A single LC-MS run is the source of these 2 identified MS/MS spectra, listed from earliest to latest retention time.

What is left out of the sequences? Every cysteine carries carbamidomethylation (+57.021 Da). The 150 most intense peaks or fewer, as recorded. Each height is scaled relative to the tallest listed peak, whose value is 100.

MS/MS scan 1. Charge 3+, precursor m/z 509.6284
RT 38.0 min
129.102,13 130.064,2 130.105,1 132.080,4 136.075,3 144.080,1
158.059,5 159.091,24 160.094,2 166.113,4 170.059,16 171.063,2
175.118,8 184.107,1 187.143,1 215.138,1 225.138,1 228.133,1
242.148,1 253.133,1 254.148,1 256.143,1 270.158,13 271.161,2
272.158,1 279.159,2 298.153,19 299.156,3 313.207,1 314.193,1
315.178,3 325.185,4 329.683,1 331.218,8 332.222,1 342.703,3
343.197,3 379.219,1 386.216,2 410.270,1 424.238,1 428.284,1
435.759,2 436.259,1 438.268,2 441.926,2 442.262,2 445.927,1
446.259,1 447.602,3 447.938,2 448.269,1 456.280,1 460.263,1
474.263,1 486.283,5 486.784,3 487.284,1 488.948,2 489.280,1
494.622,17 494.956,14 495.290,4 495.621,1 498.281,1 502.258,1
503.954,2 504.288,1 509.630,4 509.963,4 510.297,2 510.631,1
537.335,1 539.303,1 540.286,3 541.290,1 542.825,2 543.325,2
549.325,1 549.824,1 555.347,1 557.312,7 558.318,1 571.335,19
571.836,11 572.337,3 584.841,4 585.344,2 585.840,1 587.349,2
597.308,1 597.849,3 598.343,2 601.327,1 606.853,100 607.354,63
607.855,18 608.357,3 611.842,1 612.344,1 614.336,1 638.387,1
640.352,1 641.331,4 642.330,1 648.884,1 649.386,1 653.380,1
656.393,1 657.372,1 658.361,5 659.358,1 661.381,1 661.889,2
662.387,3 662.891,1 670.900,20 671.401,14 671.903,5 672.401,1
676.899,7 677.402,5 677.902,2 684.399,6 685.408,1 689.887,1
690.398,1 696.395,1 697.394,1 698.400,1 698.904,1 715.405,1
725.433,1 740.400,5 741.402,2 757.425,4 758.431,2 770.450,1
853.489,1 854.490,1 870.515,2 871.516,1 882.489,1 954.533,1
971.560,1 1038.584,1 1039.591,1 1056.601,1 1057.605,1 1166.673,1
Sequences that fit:
- WKAGLTIVTPERR [almost certain]
Mods: none
Neutral mass: 1525.863 Da
Assigned peaks: 159.091: immonium W, 160.094: immonium W isotope, 166.113: y2++, 175.118: y1, 187.143: LT-CO internal, 215.138: LT internal, 242.148: AGL internal, 254.148: GLT-H2O internal, 272.158: GLT internal, 279.159: y4++, 298.153: b2-NH3, 299.156: b2-NH3 isotope, 313.207: y2-H2O, 314.193: y2-NH3, 315.178: b2, 329.683: y5++, 331.218: y2, 332.222: y2 isotope, 343.197: AGLT internal, 379.219: y6++, 386.216: b3, 435.759: y7++, 436.259: y7++ isotope, 447.602: y12+++, 447.938: y12+++ isotope, 448.269: y12+++ 2nd isotope, 460.263: y3, 486.283: y8++, 486.784: y8++ isotope, 487.284: y8++ 2nd isotope, 503.954: parent-NH3+++, 504.288: parent-NH3+++ isotope, 509.630: parent+++, 509.963: parent+++ isotope, 510.297: parent+++ 2nd isotope, 510.631: parent+++ 3rd isotope, 539.303: y4-H2O, 540.286: y4-NH3, 541.290: y4-NH3 isotope, 542.825: y9++, 543.325: y9++ isotope, 557.312: y4, 558.318: y4 isotope, 571.335: y10++, 571.836: y10++ isotope, 572.337: y10++ 2nd isotope, 597.849: y11-H2O++, 598.343: y11-NH3++, 606.853: y11++, 607.354: y11++ isotope, 607.855: y11++ 2nd isotope, 608.357: y11++ 3rd isotope, 641.331: y5-NH3, 642.330: y5-NH3 isotope, 657.372: b6, 658.361: y5, 661.889: y12-H2O++, 662.387: y12-NH3++, 662.891: y12-NH3++ isotope, 670.900: y12++, 671.401: y12++ isotope, 671.903: y12++ 2nd isotope, 672.401: y12++ 3rd isotope, 740.400: y6-NH3, 741.402: y6-NH3 isotope, 757.425: y6, 758.431: y6 isotope, 770.450: b7, 853.489: y7-NH3, 854.490: y7-NH3 isotope, 870.515: y7, 871.516: y7 isotope, 954.533: y8-NH3, 971.560: y8

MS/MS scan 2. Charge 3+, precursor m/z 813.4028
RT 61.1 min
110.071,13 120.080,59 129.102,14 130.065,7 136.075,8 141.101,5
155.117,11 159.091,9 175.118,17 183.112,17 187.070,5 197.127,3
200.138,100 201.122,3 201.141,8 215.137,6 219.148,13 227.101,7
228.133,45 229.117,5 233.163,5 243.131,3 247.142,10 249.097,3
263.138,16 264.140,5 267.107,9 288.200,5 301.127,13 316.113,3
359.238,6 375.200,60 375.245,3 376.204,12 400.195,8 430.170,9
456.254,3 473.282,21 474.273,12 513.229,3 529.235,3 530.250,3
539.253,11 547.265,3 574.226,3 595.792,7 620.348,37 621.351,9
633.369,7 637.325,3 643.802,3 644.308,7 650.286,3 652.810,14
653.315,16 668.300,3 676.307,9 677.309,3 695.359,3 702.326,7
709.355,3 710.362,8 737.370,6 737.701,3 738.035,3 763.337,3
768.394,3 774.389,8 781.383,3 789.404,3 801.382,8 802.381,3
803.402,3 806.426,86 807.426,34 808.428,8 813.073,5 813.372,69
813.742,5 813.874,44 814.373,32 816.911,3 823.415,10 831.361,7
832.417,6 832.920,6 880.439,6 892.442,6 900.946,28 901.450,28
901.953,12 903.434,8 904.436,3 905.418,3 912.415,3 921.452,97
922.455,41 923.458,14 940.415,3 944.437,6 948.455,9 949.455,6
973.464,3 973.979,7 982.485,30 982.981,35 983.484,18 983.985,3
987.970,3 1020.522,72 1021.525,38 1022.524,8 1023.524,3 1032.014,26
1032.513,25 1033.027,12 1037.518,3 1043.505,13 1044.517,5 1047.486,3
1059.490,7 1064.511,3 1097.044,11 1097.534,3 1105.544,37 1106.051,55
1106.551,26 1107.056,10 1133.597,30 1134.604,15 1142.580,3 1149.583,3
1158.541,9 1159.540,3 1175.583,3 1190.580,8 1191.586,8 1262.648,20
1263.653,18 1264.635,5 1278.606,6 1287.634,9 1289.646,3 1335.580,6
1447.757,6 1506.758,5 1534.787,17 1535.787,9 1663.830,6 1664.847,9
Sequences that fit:
- NLFVYHESGKEIVDWFNALR isolated at M+1 [highly likely]
Mods: none
Neutral mass: 2437.187 Da (M+1 peak)
Assigned peaks: 110.071: immonium H, 120.080: immonium F, 136.075: immonium Y, 159.091: immonium W, 175.118: y1, 200.138: a2, 201.141: a2 isotope, 215.137: EI-CO internal, 219.148: FV-CO internal, 228.133: b2, 243.131: EI internal, 247.142: FV internal, 249.097: HE-H2O internal, 263.138: VY internal, 264.140: VY internal isotope, 267.107: HE internal, 288.200: y2, 301.127: YH internal, 359.238: y3, 375.200: b3, 376.204: b3 isotope, 400.195: VYH internal, 430.170: YHE internal, 456.254: b4-H2O, 473.282: y4, 474.273: b4, 529.235: VYHE internal, 547.265: FVYH internal, 620.348: y5, 621.351: y5 isotope, 637.325: b5, 643.802: b11-H2O++, 644.308: b11-NH3++, 652.810: b11++, 653.315: b11++ isotope, 709.355: b12++, 737.370: y18+++, 737.701: y18+++ isotope, 738.035: y18+++ 2nd isotope, 774.389: b6, 789.404: y6-NH3, 806.426: y6, 807.426: y6 isotope, 808.428: y6 2nd isotope, 813.073: parent+++, 823.415: y14-H2O++, 832.417: y14++, 832.920: y14++ isotope, 892.442: y15-NH3++, 900.946: y15++, 901.450: y15++ isotope, 901.953: y15++ 2nd isotope, 903.434: b7, 904.436: b7 isotope, 921.452: y7, 922.455: y7 isotope, 923.458: y7 2nd isotope, 973.464: y16-H2O++, 973.979: b16-H2O++, 982.485: y16++, 982.981: y16++ isotope, 983.484: y16++ 2nd isotope, 983.985: y16++ 3rd isotope, 1020.522: y8, 1021.525: y8 isotope, 1022.524: y8 2nd isotope, 1023.524: y8 3rd isotope, 1032.014: y17++, 1032.513: y17++ isotope, 1047.486: b9, 1097.044: y18-NH3++, 1105.544: y18++, 1106.051: y18++ isotope, 1106.551: y18++ 2nd isotope, 1107.056: y18++ 3rd isotope, 1133.597: y9, 1134.604: y9 isotope, 1158.541: b10-NH3, 1159.540: b10-NH3 isotope, 1175.583: b10, 1262.648: y10, 1263.653: y10 isotope, 1447.757: y12, 1534.787: y13, 1535.787: y13 isotope, 1663.830: y14, 1664.847: y14 isotope

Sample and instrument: The sample comes from Homo sapiens. Enzyme: trypsin. The fragmentation method was HCD.